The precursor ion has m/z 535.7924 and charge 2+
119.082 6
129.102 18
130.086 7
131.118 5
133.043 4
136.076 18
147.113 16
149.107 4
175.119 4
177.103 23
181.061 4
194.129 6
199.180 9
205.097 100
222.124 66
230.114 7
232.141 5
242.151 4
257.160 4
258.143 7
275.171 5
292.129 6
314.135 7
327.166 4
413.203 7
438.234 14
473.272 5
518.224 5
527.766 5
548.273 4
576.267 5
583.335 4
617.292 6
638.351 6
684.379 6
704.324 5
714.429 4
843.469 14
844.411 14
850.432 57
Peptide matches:
* LLC(+57.02)TSAHLR, 90%
Mods: carbamidomethylation on C3
Error: -0.0 ppm
Bond coverage: 4 of 8
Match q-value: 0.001
Protein: Exportin-2 (A0A8R2ANK0)
Residues: 846-854
Species: Bombyx mori
Precursor neutral mass: 1069.570 Da
Labelled peaks: Imm-C(cam) (133.043), y1+ (175.119), a2+ (199.180), y5+ (583.335), y6+ (684.379), y7+ (844.411)

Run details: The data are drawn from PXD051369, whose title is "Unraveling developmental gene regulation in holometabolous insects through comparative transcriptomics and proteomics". The sample was obtained from Bombyx mori. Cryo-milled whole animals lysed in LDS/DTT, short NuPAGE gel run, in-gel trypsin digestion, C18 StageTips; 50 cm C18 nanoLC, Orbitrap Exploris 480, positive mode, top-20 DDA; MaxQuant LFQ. Sample details: material: whole animal; time: egg, freshly laid (white); stage: egg. The sample was digested using trypsin. Instrument and fragmentation method: Orbitrap Exploris 480, HCD.